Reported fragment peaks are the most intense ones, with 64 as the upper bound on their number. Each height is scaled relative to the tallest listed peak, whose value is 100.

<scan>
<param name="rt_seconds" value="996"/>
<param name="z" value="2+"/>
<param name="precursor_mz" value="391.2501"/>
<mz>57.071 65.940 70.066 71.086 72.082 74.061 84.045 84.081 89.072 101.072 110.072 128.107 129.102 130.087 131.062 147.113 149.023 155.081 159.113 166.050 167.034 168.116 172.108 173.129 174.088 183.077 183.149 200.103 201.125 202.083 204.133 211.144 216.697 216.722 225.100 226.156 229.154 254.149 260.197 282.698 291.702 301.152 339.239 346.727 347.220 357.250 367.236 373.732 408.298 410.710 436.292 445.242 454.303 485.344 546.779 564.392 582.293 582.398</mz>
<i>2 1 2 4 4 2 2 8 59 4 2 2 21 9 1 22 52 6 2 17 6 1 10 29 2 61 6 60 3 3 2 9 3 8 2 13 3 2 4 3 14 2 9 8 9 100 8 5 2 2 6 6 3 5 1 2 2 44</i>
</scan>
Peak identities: y1 (147.113) | y2 (260.197) | y3 (357.250) | y4 (485.344) | y5 (582.398) | y5²⁺ (291.702) | b2 (200.103) | y1-H2O (129.102) | y1-NH3 (130.087) | y3-H2O (339.239) | y6-NH3²⁺ (347.220) | b2-NH3 (183.077) | a2 (172.108) | int(PL-CO) (183.149) | int(PL) (211.144) | int(PK) (226.156) | int(PKPL) (436.292) | imm P (70.066) | imm Q-NH3 (84.045) | imm K-NH3 (84.081) | imm Q (101.072)
Candidates, best first:
  AQPKPLK	0.98
Modified residues: none
Matched intensity: 62%
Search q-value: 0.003
Protein's organism: Mus musculus
Measured neutral mass: 780.486 Da
Order not fixed by the main ion series: A1-Q2

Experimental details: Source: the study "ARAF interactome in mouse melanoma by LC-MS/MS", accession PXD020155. In terms of species, the sample is from Mus musculus. The sample: strain: NRAS-mutated mouse melanoma cells; material: cultured melanoma cells; medium: HAM F-12 with 10% fetal bovine serum; extract: anti-ARAF immunoprecipitation, on-bead tryptic digest. The proteins were cleaved with trypsin. Instrument: Q Exactive HF-X; fragmentation: HCD.